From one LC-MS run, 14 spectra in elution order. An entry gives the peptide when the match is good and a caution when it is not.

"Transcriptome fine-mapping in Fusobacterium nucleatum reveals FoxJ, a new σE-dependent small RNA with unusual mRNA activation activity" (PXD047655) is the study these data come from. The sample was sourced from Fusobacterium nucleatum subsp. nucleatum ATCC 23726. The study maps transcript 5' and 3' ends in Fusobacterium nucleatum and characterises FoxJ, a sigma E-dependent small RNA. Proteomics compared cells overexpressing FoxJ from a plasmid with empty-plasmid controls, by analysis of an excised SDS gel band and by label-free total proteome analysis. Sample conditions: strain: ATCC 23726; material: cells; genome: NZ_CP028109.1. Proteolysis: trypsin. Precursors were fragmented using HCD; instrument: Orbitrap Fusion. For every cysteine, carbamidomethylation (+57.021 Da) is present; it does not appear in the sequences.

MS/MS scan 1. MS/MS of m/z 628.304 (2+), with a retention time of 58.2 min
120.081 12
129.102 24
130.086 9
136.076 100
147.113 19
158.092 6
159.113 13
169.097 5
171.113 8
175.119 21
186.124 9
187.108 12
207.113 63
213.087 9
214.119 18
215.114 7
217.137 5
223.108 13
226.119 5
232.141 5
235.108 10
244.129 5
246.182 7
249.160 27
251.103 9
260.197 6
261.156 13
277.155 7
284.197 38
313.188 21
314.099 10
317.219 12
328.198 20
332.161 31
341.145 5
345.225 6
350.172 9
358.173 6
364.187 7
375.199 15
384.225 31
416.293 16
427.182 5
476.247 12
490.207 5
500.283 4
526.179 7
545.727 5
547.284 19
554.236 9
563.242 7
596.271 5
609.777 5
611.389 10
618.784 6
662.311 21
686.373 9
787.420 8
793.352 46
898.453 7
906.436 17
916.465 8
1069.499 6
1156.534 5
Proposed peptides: {"VSYIMDATNNK": "99%"}
Modified residues: none; Calculated monoisotopic mass: 1254.5914 Da; Bonds covered: 10 of 10; Species: Fusobacterium nucleatum; Precursor neutral mass: 1254.593 Da
Annotation:
- 136.076: Imm-Y
- 793.352: y7
- 332.161: b3-H2O
- 249.160: int YI-CO
- 129.102: y1-H2O
- 662.311: y6
- 147.113: y1
- 547.284: y5
- 906.436: y8
- 375.199: y3
- 261.156: y2
- 223.108: int SY-CO
- 159.113: a2
- 476.247: y4
- 187.108: b2
- 251.103: int SY
- 350.172: b3
- 130.086: y1-NH3
- 277.155: int YI
- 364.187: int SYI
- 358.173: y3-NH3
- 1069.499: y9
- 169.097: b2-H2O
- 1156.534: y10
- 244.129: y2-NH3

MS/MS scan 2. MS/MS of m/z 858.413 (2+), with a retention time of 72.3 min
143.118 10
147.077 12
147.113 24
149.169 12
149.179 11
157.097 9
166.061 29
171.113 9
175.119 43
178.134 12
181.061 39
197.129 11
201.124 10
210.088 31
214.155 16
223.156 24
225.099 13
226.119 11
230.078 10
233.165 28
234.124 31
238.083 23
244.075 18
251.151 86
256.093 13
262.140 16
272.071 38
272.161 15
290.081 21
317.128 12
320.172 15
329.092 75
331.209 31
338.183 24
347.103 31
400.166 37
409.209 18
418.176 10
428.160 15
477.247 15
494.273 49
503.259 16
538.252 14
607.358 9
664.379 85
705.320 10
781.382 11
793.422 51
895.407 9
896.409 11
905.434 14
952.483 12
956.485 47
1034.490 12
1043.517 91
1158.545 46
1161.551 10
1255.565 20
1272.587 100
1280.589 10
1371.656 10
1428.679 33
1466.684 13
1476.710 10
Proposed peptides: {"LHSVNNGVDLEEFDK": "99%"}
Modified residues: none; Calculated monoisotopic mass: 1714.8162 Da; Bonds covered: 7 of 14; Species: Fusobacterium nucleatum; Precursor neutral mass: 1714.811 Da
Annotation:
- 251.151: b2
- 338.183: b3
- 223.156: a2
- 147.113: y1
- 409.209: y3
- 262.140: y2
- 320.172: b3-H2O
- 538.252: y4
- 1161.551: b11-NH3
- 895.407: y7
Likely co-fragmented peptide: ECGVNDSYEGIYGVR (2+), giving y1 175.119, b2 290.081, y3 331.209, b3 347.103, y4 494.273, y5 607.358, y6 664.379, y7 793.422, y8 956.485, y9 1043.517, y10 1158.545, y11 1272.587, y12 1371.656, y13 1428.679

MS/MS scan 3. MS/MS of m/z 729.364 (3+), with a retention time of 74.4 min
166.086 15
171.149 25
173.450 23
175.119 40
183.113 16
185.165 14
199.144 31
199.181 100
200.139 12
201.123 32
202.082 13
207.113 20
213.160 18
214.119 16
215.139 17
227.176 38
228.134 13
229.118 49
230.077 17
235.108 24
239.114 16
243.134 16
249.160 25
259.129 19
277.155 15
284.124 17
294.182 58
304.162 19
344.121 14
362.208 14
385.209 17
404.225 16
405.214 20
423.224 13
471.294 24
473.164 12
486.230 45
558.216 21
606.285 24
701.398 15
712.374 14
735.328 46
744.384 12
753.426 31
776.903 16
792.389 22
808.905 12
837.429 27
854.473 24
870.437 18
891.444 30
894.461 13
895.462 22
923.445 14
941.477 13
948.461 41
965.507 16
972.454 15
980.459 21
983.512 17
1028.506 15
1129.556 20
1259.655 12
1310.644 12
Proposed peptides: {"LLNNDELM[Oxidation]IRDEKYEFK": "90%"}
Modified residues: oxidation on M8; Calculated monoisotopic mass: 2185.0725 Da; Bonds covered: 6 of 16; Species: Fusobacterium nucleatum; Precursor neutral mass: 2185.070 Da
Annotation:
- 199.181: a2
- 294.182: y2
- 948.461: y15-CH4SO++
- 227.176: b2
- 891.444: y14-CH4SO++
- 792.389: b13-NH3++
- 980.459: y15++
- 405.214: y3-H2O
- 776.903: y12-CH4SO++
- 277.155: y2-NH3
- 923.445: y14++
- 344.121: int NND
- 423.224: y3
- 473.164: int NNDE
- 744.384: y11++
- 808.905: y12++

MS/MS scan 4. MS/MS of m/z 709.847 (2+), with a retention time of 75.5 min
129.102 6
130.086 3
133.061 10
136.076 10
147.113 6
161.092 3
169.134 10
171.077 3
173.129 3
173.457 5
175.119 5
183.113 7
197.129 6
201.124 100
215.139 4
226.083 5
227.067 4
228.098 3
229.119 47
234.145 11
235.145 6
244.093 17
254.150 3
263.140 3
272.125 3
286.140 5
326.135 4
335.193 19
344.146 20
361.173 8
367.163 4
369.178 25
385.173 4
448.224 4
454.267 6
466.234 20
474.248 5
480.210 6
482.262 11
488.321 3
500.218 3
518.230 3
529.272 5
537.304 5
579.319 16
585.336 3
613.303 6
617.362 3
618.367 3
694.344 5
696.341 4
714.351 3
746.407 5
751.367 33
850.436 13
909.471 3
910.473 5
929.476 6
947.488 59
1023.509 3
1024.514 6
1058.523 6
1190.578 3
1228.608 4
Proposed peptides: {"DLDQPVGDIMTSK": "99%"}
Modified residues: none; Calculated monoisotopic mass: 1417.6759 Da; Bonds covered: 11 of 12; Species: Fusobacterium nucleatum; Precursor neutral mass: 1417.679 Da
Annotation:
- 201.124: a2
- 947.488: y9
- 229.119: b2
- 751.367: y7
- 369.178: int PVGD
- 466.234: y4
- 344.146: b3
- 335.193: y3
- 244.093: int DQ
- 579.319: y5
- 850.436: y8
- 482.262: int PVGDI
- 234.145: y2
- 169.134: int PV-CO
- 129.102: y1-H2O
- 147.113: y1
- 929.476: y9-H2O
- 197.129: int PV
- 1058.523: y10-NH3
- 613.303: int PVGDIM
- 474.248: y9++
- 286.140: int GDI
- 529.272: y10-H2O++
- 694.344: y6
- 448.224: y4-H2O
- 326.135: b3-H2O
- 254.150: int PVG
- 130.086: y1-NH3
- 272.125: int VGD
- 1190.578: y11

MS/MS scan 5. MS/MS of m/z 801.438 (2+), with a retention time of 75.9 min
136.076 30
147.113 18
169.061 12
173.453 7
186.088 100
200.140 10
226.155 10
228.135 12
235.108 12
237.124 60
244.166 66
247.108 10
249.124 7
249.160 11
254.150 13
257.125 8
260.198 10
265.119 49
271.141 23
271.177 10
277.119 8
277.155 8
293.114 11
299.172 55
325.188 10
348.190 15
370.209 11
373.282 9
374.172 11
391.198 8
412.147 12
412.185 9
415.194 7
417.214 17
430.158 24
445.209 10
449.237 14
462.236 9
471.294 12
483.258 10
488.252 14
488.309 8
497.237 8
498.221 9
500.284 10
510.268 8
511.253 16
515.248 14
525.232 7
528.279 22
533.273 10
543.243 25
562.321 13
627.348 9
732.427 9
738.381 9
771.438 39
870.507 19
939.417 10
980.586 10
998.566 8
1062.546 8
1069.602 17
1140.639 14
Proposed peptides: {"ANLYAAQVGSGVNIPK": "99%"}
Modified residues: none; Calculated monoisotopic mass: 1600.8573 Da; Bonds covered: 10 of 15; Species: Fusobacterium nucleatum; Precursor neutral mass: 1600.861 Da
Annotation:
- 186.088: b2
- 244.166: y2
- 299.172: b3
- 771.438: y8
- 136.076: Imm-Y
- 271.141: int AAQ
- 870.507: y9
- 147.113: y1
- 1069.602: y11
- 348.190: int LYA
- 1140.639: y12
- 169.061: b2-NH3
- 471.294: y4
- 228.135: int NL
- 235.108: int YA
- 370.209: int AAQV
- 249.160: int LY-CO
- 226.155: y2-H2O
- 200.140: int NL-CO
- 325.188: int NIP
- 271.177: a3
- 533.273: b5
- 445.209: b4-NH3
- 462.236: b4
- 277.155: int LY
- 998.566: y10
- 391.198: int NLY

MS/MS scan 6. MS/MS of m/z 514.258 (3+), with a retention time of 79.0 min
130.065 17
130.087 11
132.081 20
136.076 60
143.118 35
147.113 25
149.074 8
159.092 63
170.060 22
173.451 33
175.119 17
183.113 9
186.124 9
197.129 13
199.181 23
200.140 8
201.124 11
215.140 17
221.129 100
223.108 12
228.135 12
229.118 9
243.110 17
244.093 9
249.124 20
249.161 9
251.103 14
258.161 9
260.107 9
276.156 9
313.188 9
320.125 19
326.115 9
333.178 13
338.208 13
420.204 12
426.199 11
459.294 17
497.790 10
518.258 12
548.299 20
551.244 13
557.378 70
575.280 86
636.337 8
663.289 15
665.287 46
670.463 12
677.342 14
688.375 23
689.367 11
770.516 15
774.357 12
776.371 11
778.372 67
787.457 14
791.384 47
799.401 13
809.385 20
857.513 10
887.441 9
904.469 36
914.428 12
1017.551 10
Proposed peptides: {"WSSYIINEMNRK": "99%"}
Modified residues: none; Calculated monoisotopic mass: 1539.7504 Da; Bonds covered: 6 of 11; Species: Fusobacterium nucleatum; Precursor neutral mass: 1539.752 Da
Annotation:
- 159.092: Imm-W
- 136.076: Imm-Y
- 791.384: y6
- 904.469: y7
- 147.113: y1
- 548.299: y4
- 677.342: y5
- 774.357: y6-NH3
- 130.087: y1-NH3
- 1017.551: y8
- 887.441: y7-NH3
Likely co-fragmented peptide: TFLNMNMR (2+), giving y1 175.119, b2 249.124, y3 420.204, y4 551.244, y5 665.287, y6 778.372

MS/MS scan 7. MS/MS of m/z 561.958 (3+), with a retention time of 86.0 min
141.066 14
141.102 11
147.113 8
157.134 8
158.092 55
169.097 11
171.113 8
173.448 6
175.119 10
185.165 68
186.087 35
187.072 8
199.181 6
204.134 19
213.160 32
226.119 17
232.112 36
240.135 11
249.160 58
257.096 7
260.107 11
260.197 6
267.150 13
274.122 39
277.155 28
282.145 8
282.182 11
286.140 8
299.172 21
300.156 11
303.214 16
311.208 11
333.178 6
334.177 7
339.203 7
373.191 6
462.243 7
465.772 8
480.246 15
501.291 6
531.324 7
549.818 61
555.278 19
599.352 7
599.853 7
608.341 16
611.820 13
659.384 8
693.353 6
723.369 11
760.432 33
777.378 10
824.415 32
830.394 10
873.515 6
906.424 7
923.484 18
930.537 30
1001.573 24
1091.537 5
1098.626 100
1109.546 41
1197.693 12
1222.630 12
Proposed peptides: {"NAIYLGEVTDKFEGK": "99%"}
Modified residues: none; Calculated monoisotopic mass: 1682.8516 Da; Bonds covered: 12 of 14; Species: Fusobacterium nucleatum; Precursor neutral mass: 1682.852 Da
Annotation:
- 158.092: a2
- 1109.546: y10
- 232.112: y4-NH3++
- 186.087: b2
- 824.415: y7
- 299.172: b3
- 204.134: y2
- 555.278: y10++
- 923.484: y8
- 608.341: y5
- 480.246: y4
- 611.820: y11++
- 1222.630: y11
- 300.156: int LGE
- 723.369: y6
- 282.145: b3-NH3
- 286.140: int GEV
- 147.113: y1
- 334.177: int YLG
- 693.353: y12++
- 333.178: y3
- 1091.537: y10-H2O
Likely co-fragmented peptide: VIICVPAGITQVEKR (3+), giving y1 175.119, b2 213.160, y2 303.214, y4 531.324, y5 659.384, y6 760.432, y7 873.515, y8 930.537, y9 1001.573, y10 1098.626, y11 1197.693

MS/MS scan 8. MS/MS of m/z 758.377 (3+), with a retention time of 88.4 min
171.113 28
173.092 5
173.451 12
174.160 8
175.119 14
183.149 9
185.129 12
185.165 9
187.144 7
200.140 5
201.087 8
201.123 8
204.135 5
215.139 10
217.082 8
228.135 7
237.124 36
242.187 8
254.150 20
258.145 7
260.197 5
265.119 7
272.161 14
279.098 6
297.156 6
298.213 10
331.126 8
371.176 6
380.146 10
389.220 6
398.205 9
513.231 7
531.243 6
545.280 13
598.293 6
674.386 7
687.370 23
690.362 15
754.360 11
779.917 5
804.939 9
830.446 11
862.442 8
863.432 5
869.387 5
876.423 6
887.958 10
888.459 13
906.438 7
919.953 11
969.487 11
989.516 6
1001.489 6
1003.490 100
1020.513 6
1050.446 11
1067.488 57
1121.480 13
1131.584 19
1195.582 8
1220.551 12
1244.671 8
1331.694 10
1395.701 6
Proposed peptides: {"GLTYDTGGLSLKPTDSM[Oxidation]LTMR": "60%", "GLTYDTGGLSLKPTDSMLTM[Oxidation]R": "40%"}
The site of the modification is ambiguous.
Species: Fusobacterium nucleatum; Precursor neutral mass: 2272.109 Da
Annotation under the best match:
- 1003.490: y9-CH4SO
- 1067.488: y9
- 171.113: b2
- 254.150: b3-H2O
- 1131.584: y10-CH4SO
- 690.362: y6-CH4SO
- 272.161: b3
- 175.119: y1
- 888.459: y17-CH4SO++ iso1
- 919.953: y17++
- 969.487: y18-CH4SO++
- 830.446: y16-CH4SO++
- 754.360: y6
- 380.146: int TYD
- 887.958: y17-CH4SO++
- 1331.694: y12-CH4SO
- 1195.582: y10
- 1244.671: y11-CH4SO
- 331.126: int DTGG
- 862.442: y16++
- 228.135: int GGL
- 258.145: int GLS
- 906.438: y8-CH4SO
- 1001.489: y18++
- 598.293: y10++
- 1395.701: y12
- 869.387: y7

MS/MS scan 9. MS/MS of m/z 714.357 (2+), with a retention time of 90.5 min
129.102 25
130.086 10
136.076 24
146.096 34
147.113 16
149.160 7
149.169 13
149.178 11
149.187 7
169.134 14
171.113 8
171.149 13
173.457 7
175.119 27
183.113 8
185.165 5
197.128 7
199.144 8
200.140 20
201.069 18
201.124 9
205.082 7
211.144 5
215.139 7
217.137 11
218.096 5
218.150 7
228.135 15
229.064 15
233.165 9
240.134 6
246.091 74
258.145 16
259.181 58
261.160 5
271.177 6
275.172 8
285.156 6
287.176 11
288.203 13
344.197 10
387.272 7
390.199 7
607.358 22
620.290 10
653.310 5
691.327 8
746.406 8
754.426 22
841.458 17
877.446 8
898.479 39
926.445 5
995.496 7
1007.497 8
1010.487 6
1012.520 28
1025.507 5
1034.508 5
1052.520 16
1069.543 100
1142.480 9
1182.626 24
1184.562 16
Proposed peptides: {"MNIGNGSFGYVIR": "99%"}
Modified residues: none; Calculated monoisotopic mass: 1426.7027 Da; Bonds covered: 10 of 12; Species: Fusobacterium nucleatum; Precursor neutral mass: 1426.699 Da
Annotation:
- 1069.543: y10
- 246.091: b2
- 898.479: y8
- 1012.520: y9
- 175.119: y1
- 136.076: Imm-Y
- 1182.626: y11
- 754.426: y6
- 607.358: y5
- 200.140: int NI-CO
- 841.458: y7
- 1052.520: y10-NH3
- 229.064: b2-NH3
- 228.135: int NI
- 288.203: y2
- 171.113: int IG
- 387.272: y3
- 995.496: y9-NH3
- 285.156: int NIG
- 271.177: y2-NH3
- 218.096: a2

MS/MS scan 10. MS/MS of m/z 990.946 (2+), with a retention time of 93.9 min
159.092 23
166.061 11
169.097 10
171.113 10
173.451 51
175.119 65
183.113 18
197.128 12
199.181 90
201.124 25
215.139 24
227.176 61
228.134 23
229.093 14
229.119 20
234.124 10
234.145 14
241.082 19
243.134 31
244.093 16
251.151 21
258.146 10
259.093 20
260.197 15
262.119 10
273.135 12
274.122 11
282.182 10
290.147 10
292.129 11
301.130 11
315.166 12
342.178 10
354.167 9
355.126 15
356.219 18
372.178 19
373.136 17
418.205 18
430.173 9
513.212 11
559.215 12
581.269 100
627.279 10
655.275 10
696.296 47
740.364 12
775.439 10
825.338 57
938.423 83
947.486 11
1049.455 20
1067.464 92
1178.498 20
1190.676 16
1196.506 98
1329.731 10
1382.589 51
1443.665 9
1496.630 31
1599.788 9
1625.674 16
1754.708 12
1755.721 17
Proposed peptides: {"ILEENWEELEDYQDR": "99%"}
Modified residues: none; Calculated monoisotopic mass: 1979.8749 Da; Bonds covered: 13 of 14; Species: Fusobacterium nucleatum; Precursor neutral mass: 1979.877 Da
Annotation:
- 581.269: y4
- 1196.506: y9
- 1067.464: y8
- 199.181: a2
- 938.423: y7
- 175.119: y1
- 227.176: b2
- 825.338: y6
- 1382.589: y10
- 696.296: y5
- 1496.630: y11
- 243.134: int LE
- 215.139: int LE-CO
- 159.092: Imm-W
- 1178.498: y9-H2O
- 1049.455: y8-H2O
- 259.093: int EE
- 241.082: int EE-H2O
- 372.178: int LEE
- 356.219: b3
- 418.205: y3
- 1755.721: y13 iso1
- 373.136: int EEN
- 244.093: int EN
- 1625.674: y12
- 355.126: int EEN-H2O
- 559.215: int EENW
- 1754.708: y13
- 273.135: int NW-CO
- 301.130: int NW
- 292.129: int YQ
- 290.147: y2
- 354.167: int LEE-H2O
- 430.173: int ENW

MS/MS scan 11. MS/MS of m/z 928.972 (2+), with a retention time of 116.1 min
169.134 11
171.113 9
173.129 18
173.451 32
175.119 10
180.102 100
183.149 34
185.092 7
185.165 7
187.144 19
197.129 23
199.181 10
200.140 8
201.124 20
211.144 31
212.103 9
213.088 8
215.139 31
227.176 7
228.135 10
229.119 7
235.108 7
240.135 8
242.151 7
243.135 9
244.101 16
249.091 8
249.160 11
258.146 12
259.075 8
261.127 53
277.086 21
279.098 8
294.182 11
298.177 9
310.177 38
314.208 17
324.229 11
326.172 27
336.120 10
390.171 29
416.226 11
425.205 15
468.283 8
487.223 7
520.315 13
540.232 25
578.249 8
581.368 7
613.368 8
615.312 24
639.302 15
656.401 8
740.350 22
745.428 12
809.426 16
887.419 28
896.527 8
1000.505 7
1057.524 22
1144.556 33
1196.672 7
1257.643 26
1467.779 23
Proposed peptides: {"LM[Oxidation]EPILSGIFTVDDYK": "99%"}
Modified residues: oxidation on M2; Calculated monoisotopic mass: 1855.9278 Da; Bonds covered: 13 of 15; Species: Fusobacterium nucleatum; Precursor neutral mass: 1855.929 Da
Annotation:
- 261.127: b2
- 310.177: y2
- 1144.556: y10
- 390.171: b3
- 887.419: y7
- 326.172: b3-CH4SO
- 1257.643: y11
- 540.232: y4
- 1467.779: y13
- 197.129: b2-CH4SO
- 740.350: y6
- 1057.524: y9
- 314.208: int ILS
- 425.205: y3
- 639.302: y5
- 258.146: int LSG
- 324.229: int PIL
- 468.283: int PILSG
- 240.135: int LSG-H2O
- 1000.505: y8
- 487.223: b4
- 581.368: int PILSGI

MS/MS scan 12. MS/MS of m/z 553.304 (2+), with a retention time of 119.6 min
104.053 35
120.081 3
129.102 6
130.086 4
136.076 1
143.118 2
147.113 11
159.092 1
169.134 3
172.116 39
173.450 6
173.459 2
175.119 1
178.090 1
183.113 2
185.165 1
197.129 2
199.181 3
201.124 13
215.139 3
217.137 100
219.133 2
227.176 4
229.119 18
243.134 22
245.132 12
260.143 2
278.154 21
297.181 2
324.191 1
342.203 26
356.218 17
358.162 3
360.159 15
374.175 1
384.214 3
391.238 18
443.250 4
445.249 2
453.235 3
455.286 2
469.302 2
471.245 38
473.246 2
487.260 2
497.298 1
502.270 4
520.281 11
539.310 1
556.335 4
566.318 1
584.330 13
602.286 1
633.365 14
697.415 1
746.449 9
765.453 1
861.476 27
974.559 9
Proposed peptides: {"MLDILEIMK": "99%"}
Modified residues: none; Calculated monoisotopic mass: 1104.5923 Da; Bonds covered: 8 of 8; Species: Fusobacterium nucleatum; Precursor neutral mass: 1104.593 Da
Annotation:
- 217.137: a2
- 471.245: int DILE
- 104.053: Imm-M
- 861.476: y7
- 342.203: int LDI
- 243.134: int LE
- 278.154: y2
- 229.119: int LD
- 391.238: y3
- 356.218: int ILE
- 360.159: b3
- 633.365: y5
- 201.124: int LD-CO
- 245.132: b2
- 147.113: y1
- 520.281: y4
- 746.449: y6
- 974.559: y8
- 129.102: y1-H2O
- 502.270: y4-H2O
- 227.176: int IL
- 130.086: y1-NH3
- 215.139: int LE-CO
- 199.181: int IL-CO
- 455.286: int LDIL
- 469.302: int ILEI
- 260.143: y2-H2O
- 487.260: int LEIM
- 473.246: b4
- 445.249: a4
- 374.175: int EIM

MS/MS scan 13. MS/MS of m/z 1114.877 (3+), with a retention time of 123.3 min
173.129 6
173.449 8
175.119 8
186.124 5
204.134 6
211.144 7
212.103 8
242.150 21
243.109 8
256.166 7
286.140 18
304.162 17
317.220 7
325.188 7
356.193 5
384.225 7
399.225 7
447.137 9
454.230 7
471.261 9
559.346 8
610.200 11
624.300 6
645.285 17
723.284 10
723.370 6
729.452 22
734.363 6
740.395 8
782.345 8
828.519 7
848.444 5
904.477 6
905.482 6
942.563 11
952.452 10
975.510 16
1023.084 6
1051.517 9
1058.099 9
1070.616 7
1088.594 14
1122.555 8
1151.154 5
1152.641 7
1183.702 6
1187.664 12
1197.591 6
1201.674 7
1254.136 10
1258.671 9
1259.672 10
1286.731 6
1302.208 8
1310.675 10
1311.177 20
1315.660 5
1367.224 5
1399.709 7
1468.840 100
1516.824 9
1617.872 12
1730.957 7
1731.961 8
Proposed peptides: {"DSDEYIIIATSRPETMLADVAVAVHPEDER": "90%"}
Modified residues: none; Calculated monoisotopic mass: 3341.6086 Da; Bonds covered: 12 of 29; Species: Fusobacterium nucleatum; Precursor neutral mass: 3341.609 Da
Annotation:
- 242.150: int AVA
- 1311.177: y24++ iso1
- 286.140: int ADV
- 304.162: y2
- 645.285: y5
- 610.200: b5
- 723.284: b6
- 1310.675: y24++
- 952.452: y8
- 1254.136: y23++
- 447.137: b4
- 1051.517: y9
- 175.119: y1
- 782.345: y6
- 1122.555: y10
- 399.225: int LADV
- 1197.591: y22++
- 1367.224: y25++

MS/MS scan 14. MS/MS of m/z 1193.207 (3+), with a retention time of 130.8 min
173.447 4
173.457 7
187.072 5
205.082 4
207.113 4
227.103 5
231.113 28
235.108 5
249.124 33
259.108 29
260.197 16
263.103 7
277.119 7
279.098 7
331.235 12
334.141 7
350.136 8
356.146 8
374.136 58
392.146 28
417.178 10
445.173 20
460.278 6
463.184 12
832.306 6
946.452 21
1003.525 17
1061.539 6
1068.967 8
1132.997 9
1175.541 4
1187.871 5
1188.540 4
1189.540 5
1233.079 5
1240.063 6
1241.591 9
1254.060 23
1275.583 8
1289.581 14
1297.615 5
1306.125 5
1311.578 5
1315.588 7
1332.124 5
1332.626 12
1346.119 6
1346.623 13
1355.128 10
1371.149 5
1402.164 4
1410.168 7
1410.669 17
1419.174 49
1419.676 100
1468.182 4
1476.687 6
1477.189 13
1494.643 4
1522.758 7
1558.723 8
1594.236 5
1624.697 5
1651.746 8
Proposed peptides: {"EFDAYDPEEMTEDVIRDREEMFEQLEALK": "90%"}
Modified residues: none; Calculated monoisotopic mass: 3576.5912 Da; Bonds covered: 11 of 28; Species: Fusobacterium nucleatum; Precursor neutral mass: 3576.599 Da
Annotation:
- 1419.676: y23++ iso1
- 374.136: b3-H2O
- 1419.174: y23++
- 249.124: a2
- 259.108: b2-H2O
- 392.146: b3
- 445.173: b4-H2O
- 1410.669: y23-NH3++
- 1003.525: y16++
- 260.197: y2
- 1477.189: y24++ iso1
- 331.235: y3
- 463.184: b4
- 356.146: int PEE
- 350.136: int DAY
- 279.098: int YD
- 263.103: int FD
- 1522.758: y12
- 1410.168: y23-H2O++
- 277.119: b2
- 334.141: int FDA
- 1476.687: y24++
- 460.278: y4
- 227.103: int PE
- 1297.615: y21-NH3++
- 1306.125: y21++
- 187.072: int DA
- 235.108: int AY
- 207.113: int AY-CO
- 1468.182: y24-NH3++